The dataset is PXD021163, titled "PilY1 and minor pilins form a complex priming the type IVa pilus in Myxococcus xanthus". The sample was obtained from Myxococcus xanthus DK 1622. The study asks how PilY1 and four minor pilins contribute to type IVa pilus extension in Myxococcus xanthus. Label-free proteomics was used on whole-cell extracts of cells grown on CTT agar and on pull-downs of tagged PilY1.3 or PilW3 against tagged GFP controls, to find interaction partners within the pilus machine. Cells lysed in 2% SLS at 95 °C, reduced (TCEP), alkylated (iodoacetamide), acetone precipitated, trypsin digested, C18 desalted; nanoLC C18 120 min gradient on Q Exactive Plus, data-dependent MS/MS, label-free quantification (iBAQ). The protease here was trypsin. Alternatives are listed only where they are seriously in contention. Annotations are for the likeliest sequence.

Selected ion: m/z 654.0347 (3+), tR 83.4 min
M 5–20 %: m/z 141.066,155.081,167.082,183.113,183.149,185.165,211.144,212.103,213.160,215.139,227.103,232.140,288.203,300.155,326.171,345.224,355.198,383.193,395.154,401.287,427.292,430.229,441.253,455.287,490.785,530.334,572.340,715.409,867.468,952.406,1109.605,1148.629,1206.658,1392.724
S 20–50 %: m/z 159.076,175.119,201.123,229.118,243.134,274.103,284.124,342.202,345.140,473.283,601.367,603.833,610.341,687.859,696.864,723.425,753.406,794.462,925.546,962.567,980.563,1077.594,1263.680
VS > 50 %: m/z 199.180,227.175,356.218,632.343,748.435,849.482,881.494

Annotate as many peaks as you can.
y1 (175.119), y2 (232.140), y3 (345.224), y5 (473.283), y6 (610.341), y7 (723.425), y8 (794.462), y9 (881.494), y9++ (441.253), y10 (980.563), y10++ (490.785), y11 (1109.605), y12 (1206.658), y12++ (603.833), y13 (1263.680), y13++ (632.343), y14 (1392.724), y14++ (696.864), y15++ (753.406), y17++ (867.468), b2 (227.175), b3 (356.218), b4 (455.287), y14-H2O++ (687.859), b11-H2O (1148.629), a2 (199.180), a4 (427.292), SA-H2O internal (141.066), GP internal (155.081), SA internal (159.076), VL-CO internal (185.165), EV-CO internal (201.123), VL internal (213.160), LE-CO internal (215.139), PE internal (227.103), EV internal (229.118), LE internal (243.134), EGP internal (284.124), LEG internal (300.155), PEV internal (326.171), LEV internal (342.202), GPEV internal (383.193)

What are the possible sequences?
ILEVLEGPEVSALHGALGR (confidence 99%)

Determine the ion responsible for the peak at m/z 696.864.
The signal at m/z 696.864 is annotated y14++: the last 14 residues (EGPEVSALHGALGR), charge 2+.

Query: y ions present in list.
y1, y2, y3, y5, y6, y7, y8, y9, y10, y11, y12, y13, y14, y15 and y17.